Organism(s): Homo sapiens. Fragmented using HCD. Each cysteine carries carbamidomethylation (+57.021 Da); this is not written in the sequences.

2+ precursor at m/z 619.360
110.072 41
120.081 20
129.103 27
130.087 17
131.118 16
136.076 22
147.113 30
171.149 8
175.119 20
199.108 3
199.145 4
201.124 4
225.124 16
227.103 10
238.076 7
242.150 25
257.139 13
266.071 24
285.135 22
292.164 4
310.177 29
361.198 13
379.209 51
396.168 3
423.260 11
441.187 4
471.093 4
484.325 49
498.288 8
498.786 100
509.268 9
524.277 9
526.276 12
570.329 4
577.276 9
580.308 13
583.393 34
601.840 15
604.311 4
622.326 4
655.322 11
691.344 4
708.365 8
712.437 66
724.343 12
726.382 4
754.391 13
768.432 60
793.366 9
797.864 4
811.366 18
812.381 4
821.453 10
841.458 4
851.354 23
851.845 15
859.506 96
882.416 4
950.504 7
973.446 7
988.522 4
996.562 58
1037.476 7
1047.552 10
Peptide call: LQHFEVPVLR - firm
Modifications: none; Molecular formula: C58H92N16O14; Share of listed intensity explained: 56%; Bond coverage: 7 of 9; Organism: Homo sapiens; Neutral mass: 1236.705 Da; Order not shown by the fragments: L1-Q2, P7-V8
What each peak is:
110.072 41 immonium H
120.081 20 immonium F
129.103 27 unassigned
130.087 17 unassigned
131.118 16 unassigned
136.076 22 unassigned
147.113 30 unassigned
171.149 8 unassigned
175.119 20 y1
199.108 3 unassigned
199.145 4 unassigned
201.124 4 unassigned
225.124 16 b2-17
227.103 10 unassigned
238.076 7 unassigned
242.150 25 b2
257.139 13 int(HF-28)
266.071 24 unassigned
285.135 22 int(HF)
292.164 4 unassigned
310.177 29 unassigned
361.198 13 b3-18
379.209 51 b3
396.168 3 unassigned
423.260 11 unassigned
441.187 4 unassigned
471.093 4 unassigned
484.325 49 y4
498.288 8 unassigned
498.786 100 y8(2+)
509.268 9 unassigned
524.277 9 unassigned
526.276 12 b4
570.329 4 unassigned
577.276 9 unassigned
580.308 13 unassigned
583.393 34 y5
601.840 15 unassigned
604.311 4 unassigned
622.326 4 unassigned
655.322 11 b5
691.344 4 unassigned
708.365 8 unassigned
712.437 66 y6
724.343 12 unassigned
726.382 4 unassigned
754.391 13 b6
768.432 60 unassigned
793.366 9 unassigned
797.864 4 unassigned
811.366 18 unassigned
812.381 4 unassigned
821.453 10 unassigned
841.458 4 unassigned
851.354 23 unassigned
851.845 15 unassigned
859.506 96 y7
882.416 4 unassigned
950.504 7 b8
973.446 7 unassigned
988.522 4 unassigned
996.562 58 y8
1037.476 7 unassigned
1047.552 10 unassigned